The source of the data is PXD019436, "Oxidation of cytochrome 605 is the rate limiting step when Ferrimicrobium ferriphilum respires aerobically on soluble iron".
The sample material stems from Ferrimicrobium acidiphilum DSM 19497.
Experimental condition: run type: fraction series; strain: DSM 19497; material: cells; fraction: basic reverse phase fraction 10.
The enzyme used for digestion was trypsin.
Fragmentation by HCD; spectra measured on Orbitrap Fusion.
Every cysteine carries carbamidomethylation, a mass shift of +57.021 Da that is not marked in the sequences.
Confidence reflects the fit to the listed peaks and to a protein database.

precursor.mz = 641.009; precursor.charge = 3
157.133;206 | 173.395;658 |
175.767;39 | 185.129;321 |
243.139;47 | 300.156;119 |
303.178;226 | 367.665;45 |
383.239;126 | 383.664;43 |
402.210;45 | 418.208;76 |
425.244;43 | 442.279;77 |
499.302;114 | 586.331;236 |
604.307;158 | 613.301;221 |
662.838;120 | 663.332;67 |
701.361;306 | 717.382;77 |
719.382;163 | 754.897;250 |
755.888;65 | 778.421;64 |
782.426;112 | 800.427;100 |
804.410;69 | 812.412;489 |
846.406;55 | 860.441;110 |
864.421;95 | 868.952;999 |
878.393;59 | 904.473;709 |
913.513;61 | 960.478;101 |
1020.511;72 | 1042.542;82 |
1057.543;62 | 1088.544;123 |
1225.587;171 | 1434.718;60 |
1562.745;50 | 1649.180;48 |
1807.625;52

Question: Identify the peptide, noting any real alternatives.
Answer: IALDALVHQNELSVDQR
Confidence: 99%

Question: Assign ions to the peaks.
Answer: 303.18 (y2), 418.21 (y3), 604.31 (y5), 717.38 (y6), 960.48 (y8), 1088.54 (y9), 1225.59 (y10), 613.30 (y10++), 662.84 (y11++), 719.38 (y12++), 754.90 (y13++), 812.41 (y14++), 868.95 (y15++), 904.47 (y16++), 185.13 (b2), 860.44 (y15-NH3++), 157.13 (a2), 300.16 (ALD internal)

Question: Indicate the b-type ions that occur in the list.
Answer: b2.